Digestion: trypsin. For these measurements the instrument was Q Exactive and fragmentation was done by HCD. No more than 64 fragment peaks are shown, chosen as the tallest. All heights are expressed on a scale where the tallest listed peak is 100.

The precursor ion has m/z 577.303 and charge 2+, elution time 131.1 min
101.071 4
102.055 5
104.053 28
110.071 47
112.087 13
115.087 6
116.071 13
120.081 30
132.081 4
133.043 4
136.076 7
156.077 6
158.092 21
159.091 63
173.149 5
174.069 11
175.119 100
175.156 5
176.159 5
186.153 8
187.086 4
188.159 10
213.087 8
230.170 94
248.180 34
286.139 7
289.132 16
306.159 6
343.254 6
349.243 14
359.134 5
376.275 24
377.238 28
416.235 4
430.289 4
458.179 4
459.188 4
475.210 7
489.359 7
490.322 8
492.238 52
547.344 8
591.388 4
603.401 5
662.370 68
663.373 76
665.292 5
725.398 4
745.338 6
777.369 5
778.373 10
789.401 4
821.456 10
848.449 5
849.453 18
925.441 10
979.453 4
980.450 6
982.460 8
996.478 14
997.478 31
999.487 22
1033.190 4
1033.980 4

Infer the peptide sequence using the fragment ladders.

The precursor ion at m/z 577.303 carries charge 2+, so its neutral mass is 1152.591 Da.

Beginning at water plus a proton (19.018), read the y ions from the C-terminus:
y1 175.119: +156.101 = R
y2 306.159: +131.040 = M
y3 492.238: +186.079 = W
y? 777.369: +285.131 = a mass that would fit E + R, or V + W
Subtract the last y ion from the whole peptide (MH+): 376.23 = F with the terminal +229.16

From a start of one proton (1.007), the b ions read from the N-terminal end:
b1 377.238: +376.231 = F with the terminal +229.16
b2 490.322: +113.084 = L/I
b3 547.344: +57.022 = G
b4 662.370: +115.026 = D
b5 848.449: +186.079 = W
Taking water and the last b ion from MH+ leaves 287.14 = a mass that would fit M + R, or T + W

Match = (tmt)-FLGDWMR, mass (calc.) = 1152.595 Da. Telling L from I takes more than these masses.

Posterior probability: 99%
Fragment matches:
175.12 → y1+
306.16 → y2+
492.24 → y3+
777.37 → y6+
377.24 → b1+
490.32 → b2+
547.34 → b3+
662.37 → b4+
848.45 → b5+
158.09 → y1-NH3+
289.13 → y2-NH3+
475.21 → y3-NH3+
349.24 → a1+
286.14 → internal LGD
359.13 → internal GDW
104.05 → M immonium
112.09 → R-NH3 immonium
120.08 → F immonium
159.09 → W immonium
230.17 → intact tag